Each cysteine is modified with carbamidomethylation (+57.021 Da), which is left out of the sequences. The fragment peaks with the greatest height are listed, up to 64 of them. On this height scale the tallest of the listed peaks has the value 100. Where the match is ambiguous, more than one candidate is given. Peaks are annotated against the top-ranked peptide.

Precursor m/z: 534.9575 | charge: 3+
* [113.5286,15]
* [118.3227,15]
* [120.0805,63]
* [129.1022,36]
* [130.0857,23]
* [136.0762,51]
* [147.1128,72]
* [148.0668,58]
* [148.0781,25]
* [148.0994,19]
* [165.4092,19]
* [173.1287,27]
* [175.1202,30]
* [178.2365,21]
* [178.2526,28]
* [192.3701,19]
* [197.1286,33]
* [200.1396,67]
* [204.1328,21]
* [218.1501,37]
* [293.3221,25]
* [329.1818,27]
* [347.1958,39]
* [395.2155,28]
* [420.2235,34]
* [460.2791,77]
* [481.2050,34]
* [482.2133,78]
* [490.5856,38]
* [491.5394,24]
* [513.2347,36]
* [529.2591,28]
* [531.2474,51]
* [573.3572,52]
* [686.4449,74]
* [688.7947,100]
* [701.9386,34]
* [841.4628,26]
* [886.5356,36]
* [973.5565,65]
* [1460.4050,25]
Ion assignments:
147.1128  y1
218.1501  y2
347.1958  y3
460.2791  y4
573.3572  y5
686.4449  y6
886.5356  y8
973.5565  y9
531.2474  b5
129.1022  y1-H2O
130.0857  y1-NH3
200.1396  y2-H2O
329.1818  y3-H2O
513.2347  b5-H2O
Candidate: TDVNTVSAELLLEAK
Reliability: very strong, 99%
Calculated monoisotopic mass: 1601.8512 Da
Cleavages seen: 9 of 14
Protein match: Multifunctional protein pyr-1 (pyr-1, Q18990)
Protein positions: 854-868
Residues the ladder does not order: T1-T5, A8-E9

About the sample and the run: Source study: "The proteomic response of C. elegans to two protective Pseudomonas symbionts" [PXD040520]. Taxon: Caenorhabditis elegans. The sample: material: whole body; genotype: wild type; treatment: Escherichia coli OP50 (control); time: 12 h post L4 (young adult); medium: peptone-free medium plates. Enzymatic digestion was performed using trypsin. Spectra were acquired by HCD fragmentation; the instrument was Orbitrap Fusion Lumos.